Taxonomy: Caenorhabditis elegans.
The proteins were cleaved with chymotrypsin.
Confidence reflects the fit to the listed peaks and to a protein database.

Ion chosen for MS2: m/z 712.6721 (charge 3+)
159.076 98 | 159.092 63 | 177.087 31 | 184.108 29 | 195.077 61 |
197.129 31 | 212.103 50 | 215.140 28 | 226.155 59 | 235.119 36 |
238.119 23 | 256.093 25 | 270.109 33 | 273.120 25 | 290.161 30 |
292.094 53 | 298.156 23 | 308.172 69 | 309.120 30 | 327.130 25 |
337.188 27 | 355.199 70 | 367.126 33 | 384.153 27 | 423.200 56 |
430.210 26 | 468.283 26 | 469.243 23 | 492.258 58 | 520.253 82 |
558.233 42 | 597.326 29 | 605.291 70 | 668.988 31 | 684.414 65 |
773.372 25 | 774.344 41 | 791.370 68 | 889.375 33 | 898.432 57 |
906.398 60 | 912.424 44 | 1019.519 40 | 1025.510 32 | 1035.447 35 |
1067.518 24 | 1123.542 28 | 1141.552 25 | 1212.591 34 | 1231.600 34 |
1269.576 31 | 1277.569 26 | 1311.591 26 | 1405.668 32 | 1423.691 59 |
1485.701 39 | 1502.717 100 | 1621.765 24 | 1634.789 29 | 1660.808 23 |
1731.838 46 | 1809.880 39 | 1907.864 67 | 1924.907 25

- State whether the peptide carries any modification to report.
  No, none to report.

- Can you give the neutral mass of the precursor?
  Neutral mass: 2134.994 Da; formula: (m/z − 1.00728) × 3.

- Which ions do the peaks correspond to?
  177.087 is y2 +GT, 605.291 is y6, 791.370 is y7 +W, 906.398 is y8 +D, 1035.447 is y9 +E, 1277.569 is y11 +EL, 1405.668 is y12 +K, 1502.717 is y13 +P, 1809.880 is y16 +GIH, 1924.907 is y17 +D, 212.103 is b2 +NP, 327.130 is b3 +D, 384.153 is b4 +G, 159.076 is y2-H2O, 273.120 is y3-H2O, 774.344 is y7-NH3, 889.375 is y8-NH3, 1485.701 is y13-NH3, 1621.765 is y14-H2O, 195.077 is b2-NH3, 309.120 is b3-H2O, 367.126 is b4-NH3, 184.108 is a2, 226.155 is internal PK, 235.119 is internal HP, 270.109 is internal PDG, 308.172 is internal GIH, 337.188 is internal PKE-H2O, 355.199 is internal PKE, 423.200 is internal DGIH, 430.210 is internal DWK, 468.283 is internal PKEL, 492.258 is internal HPKE, 520.253 is internal PDGIH, 597.326 is internal PKELE, 159.092 is imm W

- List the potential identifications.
  1. NPDGIHPKELEDWKDANGT | 0.99

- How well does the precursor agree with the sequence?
  The m/z should be 712.6713 in theory, so the error is +1.2 ppm.